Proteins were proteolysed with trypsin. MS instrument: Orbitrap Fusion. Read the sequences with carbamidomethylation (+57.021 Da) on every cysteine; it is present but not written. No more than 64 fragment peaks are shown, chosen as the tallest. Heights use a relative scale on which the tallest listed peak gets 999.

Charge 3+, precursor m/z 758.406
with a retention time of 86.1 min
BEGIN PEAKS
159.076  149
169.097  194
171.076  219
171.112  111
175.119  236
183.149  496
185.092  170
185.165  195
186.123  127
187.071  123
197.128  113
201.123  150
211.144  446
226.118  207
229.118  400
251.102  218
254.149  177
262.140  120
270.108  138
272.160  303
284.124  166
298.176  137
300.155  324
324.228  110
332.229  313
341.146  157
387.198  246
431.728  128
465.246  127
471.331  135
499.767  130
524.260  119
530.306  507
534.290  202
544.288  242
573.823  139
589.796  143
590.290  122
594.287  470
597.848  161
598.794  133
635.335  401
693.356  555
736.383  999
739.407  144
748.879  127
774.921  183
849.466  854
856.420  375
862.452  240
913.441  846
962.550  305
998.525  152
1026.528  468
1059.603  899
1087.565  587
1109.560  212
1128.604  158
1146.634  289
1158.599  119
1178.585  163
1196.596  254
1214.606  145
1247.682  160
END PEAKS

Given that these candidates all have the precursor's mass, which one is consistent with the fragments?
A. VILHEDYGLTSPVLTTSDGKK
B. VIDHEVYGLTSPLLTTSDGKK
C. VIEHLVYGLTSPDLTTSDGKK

B
Matched fragment ions of the b and y series: 6 for A, 19 for B and 6 for C.

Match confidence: 99%
Peak labels: y7+ 736.383, y10+ 1059.603, y8+ 849.466, b8+ 913.441, y20++ 1087.565, b6+ 693.356, y10++ 530.306, PL-CO internal 183.149, b5+ 594.287, b9+ 1026.528, PL internal 211.144, y6+ 635.335, ID internal 229.118, b7+ 856.420, y3+ 332.229, y9+ 962.550, GLT internal 272.160, y11+ 1146.634, b11-H2O+ 1196.596, b10-H2O+ 1109.560, y5+ 534.290, a2+ 185.165, GLT-H2O internal 254.149, SP internal 185.092, y12+ 1247.682, a9+ 998.525, ID-CO internal 201.123, b11+ 1214.606, y11++ 573.823, SPL internal 298.176, GK internal 186.123, b4+ 465.246, GL internal 171.112, PLL internal 324.228